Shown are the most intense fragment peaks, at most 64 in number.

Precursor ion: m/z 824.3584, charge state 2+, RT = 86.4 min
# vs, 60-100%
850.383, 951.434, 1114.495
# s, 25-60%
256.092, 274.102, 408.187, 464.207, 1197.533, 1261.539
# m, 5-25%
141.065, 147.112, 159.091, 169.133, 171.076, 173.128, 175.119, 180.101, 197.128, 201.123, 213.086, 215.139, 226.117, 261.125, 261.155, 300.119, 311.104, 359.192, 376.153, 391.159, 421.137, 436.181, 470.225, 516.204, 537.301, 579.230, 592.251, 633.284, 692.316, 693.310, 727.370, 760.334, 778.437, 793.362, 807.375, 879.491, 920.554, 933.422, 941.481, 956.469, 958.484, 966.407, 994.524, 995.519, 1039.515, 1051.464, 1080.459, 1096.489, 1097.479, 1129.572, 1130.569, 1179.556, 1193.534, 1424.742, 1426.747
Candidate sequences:
- GTDIM(+15.99)YTGTLDCWR	confident, 99%
PTMs: oxidation on M5
Molecular formula: C70H106N18O24S2
Calculated mass: 1646.7069 Da
Mass error: -2.8 ppm
Share of listed intensity explained: 57%
Backbone bonds with an ion: 10 of 13
Measured neutral mass: 1646.702 Da
Order not shown by the fragments: G1-D3, C12-W13
Ions assigned: 175.119 -> y1+; 464.207 -> y3+; 579.230 -> y4+; 692.316 -> y5+; 793.362 -> y6+; 850.383 -> y7+; 951.434 -> y8+; 1114.495 -> y9+; 1261.539 -> y10+; 274.102 -> b3+; 933.422 -> y8-H2O+; 1096.489 -> y9-H2O+; 1097.479 -> y9-NH3+; 1197.533 -> y10-CH4SO+; 141.065 -> b2-H2O+; 256.092 -> b3-H2O+; 470.225 -> b5-CH4SO+; 516.204 -> b5-H2O+; 633.284 -> b6-CH4SO+; 1051.464 -> b10-H2O+; 197.128 -> int. TL-H2O; 215.139 -> int. TL; 261.125 -> int. IM(+15.99); 311.104 -> int. M(+15.99)Y; 376.153 -> int. DIM(+15.99); 159.091 -> immonium W
Probable second peptide in the scan: STEEACFTLQYLNK, 2+, precursor 823.89. Ions: 147.112 -> y1+; 261.155 -> y2+; 537.301 -> y4+; 778.437 -> y6+; 879.491 -> y7+; 1129.572 -> y9+

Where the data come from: The sample was prepared from Rattus norvegicus. Sample conditions: material: beta cell line (insulinoma cells); extract: anti-FLAG co-immunoprecipitate, on-bead tryptic digest. Digestion was done with trypsin. The spectra come from Q Exactive, and fragmentation was by HCD.